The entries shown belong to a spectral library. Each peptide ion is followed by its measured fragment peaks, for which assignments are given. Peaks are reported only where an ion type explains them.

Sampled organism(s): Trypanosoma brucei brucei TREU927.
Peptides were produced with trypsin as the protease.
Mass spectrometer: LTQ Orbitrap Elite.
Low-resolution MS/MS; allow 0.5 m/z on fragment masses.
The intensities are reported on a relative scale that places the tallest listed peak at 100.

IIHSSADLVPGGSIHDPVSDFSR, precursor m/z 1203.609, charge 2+
peak 409.29 4 y3
peak 609.25 5 b6
peak 611.40 4 y5
peak 710.55 5 y6
peak 724.39 12 b7
peak 725.50 5 b7+i
peak 807.46 45 y7
peak 808.44 18 y7+i
peak 819.57 5 b8-H2O
peak 837.58 16 b8
peak 838.51 8 b8+i
peak 908.63 6 a9
peak 918.62 7 b9-H2O
peak 919.65 4 b9-H2O+i
peak 922.65 8 y8
peak 936.56 50 b9
peak 937.59 17 b9+i
peak 1059.54 4 y9
peak 1090.90 9 y21²⁺ or b11
peak 1316.78 4 y12
peak 1470.85 100 y14
peak 1471.77 74 y14+i
peak 1484.99 6 b15
peak 1485.93 4 b15+i
peak 1569.87 12 y15
peak 1570.89 9 y15+i
peak 1599.86 21 b16
peak 1600.94 12 b16+i
peak 1682.90 7 y16
peak 1683.95 5 y16+i
peak 1797.97 4 y17
peak 1798.94 3 y17+i
Certainty: confident, 99%

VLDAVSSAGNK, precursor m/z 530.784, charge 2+
peak 185.24 21 a2
peak 213.16 24 b2
peak 318.28 9 y3
peak 328.16 18 b3
peak 389.28 9 y4
peak 399.26 27 b4
peak 400.38 5 b4+i
peak 476.30 13 y5
peak 481.45 4 y10²⁺
peak 498.36 58 b5
peak 499.29 15 b5+i
peak 521.54 35 p-H2O²⁺
peak 546.32 7 y6-NH3
peak 563.32 81 y6
peak 564.40 20 y6+i
peak 567.29 5 b6-H2O
peak 585.27 6 b6
peak 662.45 29 y7
peak 663.42 11 y7+i
peak 733.50 18 y8
peak 734.60 9 y8+i
peak 743.47 5 b8
peak 848.52 100 y9
peak 849.51 34 y9+i
Certainty: confident, 99%

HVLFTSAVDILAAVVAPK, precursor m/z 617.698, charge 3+
peak 244.10 18 y2
peak 315.18 33 y3
peak 414.34 6 y4
peak 428.37 8 b8²⁺
peak 513.37 15 y5
peak 542.45 28 b10²⁺
peak 548.46 4 y11²⁺
peak 584.47 18 y6
peak 585.42 5 y6+i
peak 599.25 100 b11²⁺
peak 634.63 12 b12²⁺
peak 655.46 20 y7
peak 656.41 7 y7+i
peak 670.07 26 b13²⁺
peak 719.60 46 b14²⁺
peak 756.48 6 b7
peak 769.06 80 b15²⁺
peak 804.70 38 b16²⁺
peak 970.54 6 b9
peak 971.50 5 b9+i
peak 1083.75 4 b10
Certainty: confident, 99%

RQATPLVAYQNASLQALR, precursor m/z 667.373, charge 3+
peak 359.33 29 y3
peak 419.38 28 b8²⁺
peak 487.35 55 y4
peak 500.93 52 y9²⁺ or b9²⁺
peak 564.85 27 b10²⁺
peak 600.47 30 y5
peak 657.24 85 b12²⁺
peak 687.54 57 y6
peak 757.65 51 b14²⁺
peak 766.55 27 b7
peak 821.63 50 b15²⁺
peak 837.58 47 b8
peak 857.26 100 b16²⁺
peak 872.54 60 y8
peak 913.80 92 b17²⁺
Certainty: confident, 99%